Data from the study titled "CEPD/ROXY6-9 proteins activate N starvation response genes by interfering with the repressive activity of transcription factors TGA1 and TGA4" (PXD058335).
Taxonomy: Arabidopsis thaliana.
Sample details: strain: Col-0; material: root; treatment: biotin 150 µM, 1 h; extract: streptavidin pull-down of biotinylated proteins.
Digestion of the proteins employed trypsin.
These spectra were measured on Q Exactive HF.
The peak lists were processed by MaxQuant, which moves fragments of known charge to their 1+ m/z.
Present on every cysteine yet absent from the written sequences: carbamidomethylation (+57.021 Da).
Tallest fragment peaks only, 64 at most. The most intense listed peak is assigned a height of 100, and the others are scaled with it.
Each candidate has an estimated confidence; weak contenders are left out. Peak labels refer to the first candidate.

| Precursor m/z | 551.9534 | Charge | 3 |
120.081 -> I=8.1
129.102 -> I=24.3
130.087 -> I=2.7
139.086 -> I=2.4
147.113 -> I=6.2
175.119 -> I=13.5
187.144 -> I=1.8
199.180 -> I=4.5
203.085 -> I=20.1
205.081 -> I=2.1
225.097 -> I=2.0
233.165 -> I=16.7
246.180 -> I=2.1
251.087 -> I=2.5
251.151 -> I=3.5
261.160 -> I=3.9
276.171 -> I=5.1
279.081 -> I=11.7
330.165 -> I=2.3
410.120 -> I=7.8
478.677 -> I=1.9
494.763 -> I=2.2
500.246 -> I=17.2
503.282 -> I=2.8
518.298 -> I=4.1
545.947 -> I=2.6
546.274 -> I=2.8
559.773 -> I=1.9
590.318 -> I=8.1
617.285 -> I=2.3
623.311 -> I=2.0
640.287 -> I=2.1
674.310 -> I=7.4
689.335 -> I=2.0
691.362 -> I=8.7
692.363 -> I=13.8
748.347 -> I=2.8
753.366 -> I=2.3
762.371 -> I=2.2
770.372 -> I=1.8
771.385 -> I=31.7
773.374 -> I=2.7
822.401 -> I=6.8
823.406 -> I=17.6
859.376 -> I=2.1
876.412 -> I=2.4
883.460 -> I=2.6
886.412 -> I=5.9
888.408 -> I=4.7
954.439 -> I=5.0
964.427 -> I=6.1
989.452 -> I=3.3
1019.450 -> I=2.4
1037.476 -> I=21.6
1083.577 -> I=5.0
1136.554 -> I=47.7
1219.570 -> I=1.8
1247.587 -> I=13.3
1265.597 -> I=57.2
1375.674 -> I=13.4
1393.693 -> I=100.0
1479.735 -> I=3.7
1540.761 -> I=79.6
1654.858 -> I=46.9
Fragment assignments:
- y13, 1393.693
- y14, 1540.761
- y12, 1265.597
- y11, 1136.554
- y8, 771.385
- a2, 233.165
- y1, 175.119
- y13-H2O, 1375.674
- y12-H2O, 1247.587
- imm. F, 120.081
- y9, 886.412
- internal FK, 276.171
- b4, 518.298
- b2, 261.160
- b14, 1479.735
- internal HL, 251.151
- parent-NH3+++, 546.274
- parent-H2O+++, 545.947
- b7, 883.460
- y14-NH3++, 762.371
- y11-H2O++, 559.773
Peptide call: IFKEHLDGGRPGGDR, secure
Chemical formula: C71H112N24O22 | Calculated monoisotopic mass: 1652.8383 Da | Error: +0.0 ppm | Cleavages seen: 7 of 14 | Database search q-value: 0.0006